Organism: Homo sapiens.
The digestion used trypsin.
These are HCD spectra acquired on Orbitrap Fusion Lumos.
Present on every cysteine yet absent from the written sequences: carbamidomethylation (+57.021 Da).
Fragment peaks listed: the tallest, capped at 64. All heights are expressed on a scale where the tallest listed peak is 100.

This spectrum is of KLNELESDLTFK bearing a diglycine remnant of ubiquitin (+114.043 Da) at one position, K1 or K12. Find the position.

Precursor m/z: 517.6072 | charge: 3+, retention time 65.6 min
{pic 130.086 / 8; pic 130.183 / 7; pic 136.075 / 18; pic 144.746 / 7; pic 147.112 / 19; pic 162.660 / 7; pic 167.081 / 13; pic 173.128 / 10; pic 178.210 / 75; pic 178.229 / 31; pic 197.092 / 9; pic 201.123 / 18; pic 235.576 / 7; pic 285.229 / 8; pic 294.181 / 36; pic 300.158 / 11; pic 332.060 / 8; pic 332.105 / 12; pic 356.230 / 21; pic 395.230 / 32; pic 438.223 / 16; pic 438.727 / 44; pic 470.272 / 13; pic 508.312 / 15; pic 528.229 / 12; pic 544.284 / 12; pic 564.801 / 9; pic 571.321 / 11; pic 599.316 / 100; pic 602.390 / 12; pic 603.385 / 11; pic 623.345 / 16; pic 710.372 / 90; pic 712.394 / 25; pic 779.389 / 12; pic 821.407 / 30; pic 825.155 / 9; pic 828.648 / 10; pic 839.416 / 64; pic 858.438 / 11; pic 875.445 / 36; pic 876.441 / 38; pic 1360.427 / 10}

Judged by y2+ at 294.181, b4+ at 599.316 and y7+ at 839.416, the fit is to K1 and not to K12. The residue carrying it is K1: K(+114.04)LNELESDLTFK.

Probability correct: 0.99
What each peak is: 147.112: y1+ | 294.181: y2+ | 395.230: y3+ | 508.312: y4+ | 623.345: y5+ | 710.372: y6+ | 839.416: y7+ | 356.230: b2+ | 470.272: b3+ | 599.316: b4+ | 300.158: b4++ | 712.394: b5+ | 130.086: y1-NH3+ | 821.407: y7-H2O+ | 571.321: a4+